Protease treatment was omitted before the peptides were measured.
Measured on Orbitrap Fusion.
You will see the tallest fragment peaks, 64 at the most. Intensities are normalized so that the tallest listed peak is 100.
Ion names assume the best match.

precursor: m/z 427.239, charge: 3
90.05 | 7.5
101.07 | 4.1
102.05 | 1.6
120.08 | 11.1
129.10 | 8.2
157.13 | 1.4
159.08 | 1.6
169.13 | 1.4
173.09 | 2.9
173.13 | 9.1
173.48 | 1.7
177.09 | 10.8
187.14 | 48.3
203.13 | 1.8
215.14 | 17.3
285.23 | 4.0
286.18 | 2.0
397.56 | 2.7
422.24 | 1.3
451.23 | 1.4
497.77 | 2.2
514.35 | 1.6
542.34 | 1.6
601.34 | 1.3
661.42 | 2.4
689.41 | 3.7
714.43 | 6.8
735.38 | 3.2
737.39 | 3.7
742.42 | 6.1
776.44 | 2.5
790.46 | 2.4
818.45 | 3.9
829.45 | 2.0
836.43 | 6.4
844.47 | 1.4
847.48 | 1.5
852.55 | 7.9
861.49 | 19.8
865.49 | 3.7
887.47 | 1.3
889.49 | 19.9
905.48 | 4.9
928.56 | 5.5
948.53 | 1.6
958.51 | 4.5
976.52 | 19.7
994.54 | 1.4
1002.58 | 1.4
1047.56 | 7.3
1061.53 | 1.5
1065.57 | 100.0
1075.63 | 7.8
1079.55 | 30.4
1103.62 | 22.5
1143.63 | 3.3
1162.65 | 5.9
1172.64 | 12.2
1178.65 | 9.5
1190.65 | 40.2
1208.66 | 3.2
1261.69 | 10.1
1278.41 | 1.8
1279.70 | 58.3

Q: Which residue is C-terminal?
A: The residue is alanine (A).

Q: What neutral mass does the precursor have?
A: Evaluating 3 × (m/z − 1.00728) gives 1278.695 Da.

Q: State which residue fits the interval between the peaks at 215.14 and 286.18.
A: Difference 71.04, in line with alanine (A) (residue mass 71.04).

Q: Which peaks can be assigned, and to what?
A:
177.09,y2
737.39,y7
865.49,y8
994.54,y9
497.77,y9 2+
1065.57,y10
1178.65,y11
215.14,b2
286.18,b3
422.24,b8 2+
1103.62,b10
1190.65,b11
159.08,y2-H2O
847.48,y8-H2O
976.52,y9-H2O
1047.56,y10-H2O
1172.64,b11-H2O
187.14,a2
1075.63,a10
1162.65,a11
1279.70,precursor
102.05,imm. E
120.08,imm. F

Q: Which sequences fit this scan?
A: TLAEKSRGLFSA (0.99)

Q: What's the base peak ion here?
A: At m/z 1065.57 the ion is y10, which denotes the last 10 residues (AEKSRGLFSA), charge 1+.

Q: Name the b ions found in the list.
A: b2, b3, b8, b10 and b11.

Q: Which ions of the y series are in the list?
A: y2, y7, y8, y9, y10 and y11.

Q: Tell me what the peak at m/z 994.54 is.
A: The ion y9 gives the peak at m/z 994.54; it corresponds to the last 9 residues (EKSRGLFSA), charge 1+.